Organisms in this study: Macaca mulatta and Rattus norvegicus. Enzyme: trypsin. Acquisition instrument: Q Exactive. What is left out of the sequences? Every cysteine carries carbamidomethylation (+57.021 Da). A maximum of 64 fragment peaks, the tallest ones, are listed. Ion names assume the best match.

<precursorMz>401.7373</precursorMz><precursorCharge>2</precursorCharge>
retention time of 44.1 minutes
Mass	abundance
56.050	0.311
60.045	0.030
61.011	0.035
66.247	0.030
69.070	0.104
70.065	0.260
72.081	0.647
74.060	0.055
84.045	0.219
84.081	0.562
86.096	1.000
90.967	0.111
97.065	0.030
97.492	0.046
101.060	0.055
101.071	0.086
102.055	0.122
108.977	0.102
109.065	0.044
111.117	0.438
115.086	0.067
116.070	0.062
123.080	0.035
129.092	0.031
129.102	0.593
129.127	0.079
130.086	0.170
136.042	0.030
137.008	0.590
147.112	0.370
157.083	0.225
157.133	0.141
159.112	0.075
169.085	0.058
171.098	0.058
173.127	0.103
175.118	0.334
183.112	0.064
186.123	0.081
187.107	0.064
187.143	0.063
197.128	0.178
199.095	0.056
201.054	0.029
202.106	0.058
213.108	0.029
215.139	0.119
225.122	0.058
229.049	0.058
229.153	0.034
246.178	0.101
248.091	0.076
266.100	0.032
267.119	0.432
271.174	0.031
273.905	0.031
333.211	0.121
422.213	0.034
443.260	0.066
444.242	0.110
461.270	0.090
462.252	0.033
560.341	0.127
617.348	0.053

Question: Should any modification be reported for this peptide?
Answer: Negative.

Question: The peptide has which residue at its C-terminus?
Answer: Lysine [K].

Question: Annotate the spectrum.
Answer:
147.112: y1 +K
246.178: y2 +V
333.211: y3 +S
461.270: y4 +Q
560.341: y5 +V
129.102: y1-H2O
130.086: y1-NH3
229.153: y2-NH3
443.260: y4-H2O
444.242: y4-NH3
225.122: b2-H2O
102.055: a1
215.139: a2
60.045: immonium S
72.081: immonium V
84.045: immonium E-H2O
84.081: immonium K-NH3
86.096: immonium L/I
101.071: immonium Q

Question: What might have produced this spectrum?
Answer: ELVQSVK, 99%

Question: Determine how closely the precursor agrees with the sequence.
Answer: Since the calculated m/z is 401.7371, the error works out to +0.5 ppm.

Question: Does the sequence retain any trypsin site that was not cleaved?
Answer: Missed cleavages: none.

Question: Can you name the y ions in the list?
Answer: y1, y2, y3, y4 and y5.

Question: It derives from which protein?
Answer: Laminin subunit beta-2 (LAMB2, I0FRM8, Macaca mulatta), residues 1514 to 1520.